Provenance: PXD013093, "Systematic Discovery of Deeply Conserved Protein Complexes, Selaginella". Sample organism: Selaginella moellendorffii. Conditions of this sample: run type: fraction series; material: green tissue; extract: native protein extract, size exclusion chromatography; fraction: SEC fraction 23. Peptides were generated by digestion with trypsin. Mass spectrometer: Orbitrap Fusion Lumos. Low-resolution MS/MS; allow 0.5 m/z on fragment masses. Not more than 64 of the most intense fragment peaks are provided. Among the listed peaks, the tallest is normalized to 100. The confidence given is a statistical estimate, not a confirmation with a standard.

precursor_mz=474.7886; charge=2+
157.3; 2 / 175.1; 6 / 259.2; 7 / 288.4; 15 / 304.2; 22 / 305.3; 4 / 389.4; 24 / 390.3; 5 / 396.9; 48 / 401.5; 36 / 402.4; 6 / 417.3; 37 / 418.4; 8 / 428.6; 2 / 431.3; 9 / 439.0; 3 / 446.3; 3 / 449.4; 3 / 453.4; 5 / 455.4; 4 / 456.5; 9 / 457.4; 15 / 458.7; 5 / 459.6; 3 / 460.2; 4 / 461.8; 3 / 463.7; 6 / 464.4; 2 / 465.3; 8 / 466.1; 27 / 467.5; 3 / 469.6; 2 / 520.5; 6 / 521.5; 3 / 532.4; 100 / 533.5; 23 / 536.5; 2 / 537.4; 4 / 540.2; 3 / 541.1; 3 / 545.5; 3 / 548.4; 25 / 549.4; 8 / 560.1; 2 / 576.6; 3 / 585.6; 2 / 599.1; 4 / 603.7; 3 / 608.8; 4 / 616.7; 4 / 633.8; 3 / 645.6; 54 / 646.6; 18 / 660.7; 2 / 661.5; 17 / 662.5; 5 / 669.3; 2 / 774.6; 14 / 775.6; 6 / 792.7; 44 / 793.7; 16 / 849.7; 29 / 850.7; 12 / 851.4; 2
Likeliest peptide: VGFLMLLR
Estimated confidence: likely, 65%
Alternatives: VGFLMILR (unlikely, 30%)
These differ only by I and L, which have the same mass.
Peak labels under the best match: {"y4": 532.4, "y5": 645.6, "y6++": 396.9, "y6": 792.7, "b4": 417.3, "y3": 401.5, "y7": 849.7, "parent-H2O++": 466.1, "b5": 548.4, "a4": 389.4, "y4 M+1": 533.5, "b3": 304.2, "y5 M+1": 646.6, "b6": 661.5, "y6 M+1": 793.7, "y2": 288.4, "b7": 774.6, "y7 M+1": 850.7, "b4 M+1": 418.4, "b5 M+1": 549.4, "y3 M+1": 402.4, "a5": 520.5, "b6 M+1": 662.5}